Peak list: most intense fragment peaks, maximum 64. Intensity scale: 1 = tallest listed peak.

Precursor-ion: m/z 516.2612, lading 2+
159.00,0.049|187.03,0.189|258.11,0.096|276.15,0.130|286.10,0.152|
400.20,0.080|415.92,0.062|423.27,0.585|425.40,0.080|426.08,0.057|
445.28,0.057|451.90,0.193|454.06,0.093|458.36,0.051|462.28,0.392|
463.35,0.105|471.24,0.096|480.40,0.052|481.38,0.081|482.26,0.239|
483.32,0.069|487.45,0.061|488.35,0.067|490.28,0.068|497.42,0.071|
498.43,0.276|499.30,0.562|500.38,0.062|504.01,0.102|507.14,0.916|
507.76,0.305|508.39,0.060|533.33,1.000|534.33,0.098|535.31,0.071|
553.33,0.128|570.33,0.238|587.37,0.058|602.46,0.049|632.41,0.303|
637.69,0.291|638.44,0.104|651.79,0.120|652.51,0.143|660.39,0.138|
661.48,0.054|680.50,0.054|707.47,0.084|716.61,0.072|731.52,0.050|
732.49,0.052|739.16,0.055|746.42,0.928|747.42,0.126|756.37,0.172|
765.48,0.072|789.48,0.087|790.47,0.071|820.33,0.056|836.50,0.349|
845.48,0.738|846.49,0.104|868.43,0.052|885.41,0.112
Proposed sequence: GEVNVAWEK, probability 99%
Mods: none
Elemental formula: C46H70N12O15
Calculated monoisotopic mass: 1030.5084 Da
Precursor mass error: -0.5 ppm
Share of listed intensity explained: 66%
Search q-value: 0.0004
Neutral mass: 1030.508 Da
Interpreted peaks:
187.03  b2
276.15  y2
286.10  b3
400.20  b4
423.27  y7²⁺
445.28  y3-NH3
462.28  y3
463.35  y3 13C
471.24  a5
482.26  b5-NH3
483.32  b5-NH3 13C
499.30  b5
500.38  b5 13C
507.14  precursor-H2O²⁺
533.33  y4
534.33  y4 13C
553.33  b6-NH3
570.33  b6
632.41  y5
746.42  y6
747.42  y6 13C
756.37  b7
845.48  y7
846.49  y7 13C
868.43  b8-NH3
885.41  b8

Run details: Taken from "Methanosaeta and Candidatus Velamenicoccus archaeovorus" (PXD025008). Digestion enzyme: trypsin. Spectra were acquired by CID fragmentation; the instrument was LTQ Orbitrap Velos. Fragment masses are of low resolution, good to about 0.5 m/z.